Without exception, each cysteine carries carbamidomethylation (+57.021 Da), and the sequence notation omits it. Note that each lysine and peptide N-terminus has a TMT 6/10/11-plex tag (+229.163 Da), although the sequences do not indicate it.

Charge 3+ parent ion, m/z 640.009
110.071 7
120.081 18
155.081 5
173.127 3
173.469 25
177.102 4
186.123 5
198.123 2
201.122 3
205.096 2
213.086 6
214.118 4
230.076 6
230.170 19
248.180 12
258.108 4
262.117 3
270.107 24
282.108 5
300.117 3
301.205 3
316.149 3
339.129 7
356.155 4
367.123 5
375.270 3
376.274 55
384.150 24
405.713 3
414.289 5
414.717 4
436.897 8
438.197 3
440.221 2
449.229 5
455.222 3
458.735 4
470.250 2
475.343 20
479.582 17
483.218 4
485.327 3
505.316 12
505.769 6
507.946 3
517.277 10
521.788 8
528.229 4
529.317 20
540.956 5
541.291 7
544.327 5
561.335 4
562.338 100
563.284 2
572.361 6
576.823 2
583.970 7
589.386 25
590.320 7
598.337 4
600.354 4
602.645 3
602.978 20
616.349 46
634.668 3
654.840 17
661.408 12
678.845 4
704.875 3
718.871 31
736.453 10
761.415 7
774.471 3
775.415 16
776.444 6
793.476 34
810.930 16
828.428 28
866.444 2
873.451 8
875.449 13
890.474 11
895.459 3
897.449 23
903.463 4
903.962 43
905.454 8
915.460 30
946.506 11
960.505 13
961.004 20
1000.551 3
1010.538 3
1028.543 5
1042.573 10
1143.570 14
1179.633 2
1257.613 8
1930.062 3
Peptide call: AIDSPDSLDNVGEK
ID confidence: 0.99
Chemical formula: C76[13C]8H138N18[15N]2O30
Share of listed intensity explained: 40%
Bonds covered: 12 of 13
Neutral mass: 1917.005 Da
Termini: one end was not made by the enzyme
Fragment assignments:
mz,ion
230.170,intact tag
282.108,int. DSP-H2O
300.117,int. DSP
301.205,b1
316.149,int. IDS
376.274,y1
414.289,b2
505.316,y2
528.229,int. PDSLD
529.317,b3
544.327,y3-H2O
562.338,y3
598.337,b4-H2O
616.349,b4
661.408,y4
828.428,b6
873.451,y6-NH3
890.474,y6
897.449,b7-H2O
915.460,b7
1000.551,a8
1010.538,b8-H2O
1028.543,b8
1143.570,b9
1257.613,b10

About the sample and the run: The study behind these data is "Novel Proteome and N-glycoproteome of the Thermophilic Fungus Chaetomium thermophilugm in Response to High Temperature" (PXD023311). The analysed material came from Thermochaetoides thermophila. Conditions of this sample: strain: CGMCC 3.17990; material: mycelium; medium: CCM medium; time: 3 days growth; temperature: 30, 50 and 55 °C mixed in one TMT set; fraction: 3. The proteins underwent trypsin digestion. Note that the data were acquired on Q Exactive Plus with HCD fragmentation.